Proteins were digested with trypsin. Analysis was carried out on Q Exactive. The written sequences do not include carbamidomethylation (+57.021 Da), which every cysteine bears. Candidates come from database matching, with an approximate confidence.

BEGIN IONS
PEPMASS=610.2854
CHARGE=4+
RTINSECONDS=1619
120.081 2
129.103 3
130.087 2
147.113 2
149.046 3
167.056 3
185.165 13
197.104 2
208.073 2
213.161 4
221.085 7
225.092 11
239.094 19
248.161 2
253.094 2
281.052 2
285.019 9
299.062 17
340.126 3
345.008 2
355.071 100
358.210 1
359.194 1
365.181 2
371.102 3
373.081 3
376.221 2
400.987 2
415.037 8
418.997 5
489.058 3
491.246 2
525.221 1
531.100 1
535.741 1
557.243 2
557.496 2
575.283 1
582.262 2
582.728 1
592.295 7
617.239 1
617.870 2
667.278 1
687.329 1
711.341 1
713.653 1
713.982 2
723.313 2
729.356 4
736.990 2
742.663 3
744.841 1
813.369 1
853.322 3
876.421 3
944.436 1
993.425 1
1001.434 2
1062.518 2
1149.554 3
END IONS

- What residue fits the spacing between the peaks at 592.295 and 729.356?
  The two peaks differ by 137.061; this matches histidine (H), residue mass 137.059.

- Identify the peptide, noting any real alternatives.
  LVSHDFNHDSHSSVFHTDQTK
Probability: 99%

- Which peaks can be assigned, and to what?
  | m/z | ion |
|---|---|
| 120.081 | Imm-F |
| 129.103 | y1-H2O |
| 130.087 | y1-NH3 |
| 147.113 | y1 |
| 185.165 | a2 |
| 213.161 | b2 |
| 248.161 | y2 |
| 340.126 | SHD internal |
| 358.210 | y3-H2O |
| 359.194 | y3-NH3 |
| 365.181 | y6^2 |
| 376.221 | y3 |
| 491.246 | y4 |
| 557.243 | y19^4 |
| 557.496 | y19^4 M+1 |
| 575.283 | y10^2 |
| 592.295 | y5 |
| 687.329 | y12^2 |
| 711.341 | y6-H2O |
| 713.653 | y18^3 |
| 713.982 | y18^3 M+1 |
| 723.313 | b13-H2O^2 |
| 729.356 | y6 |
| 742.663 | y19^3 |
| 744.841 | y13^2 |
| 813.369 | y14^2 |
| 876.421 | y7 |
| 1001.434 | y17^2 |
| 1062.518 | y9 |
| 1149.554 | y10 |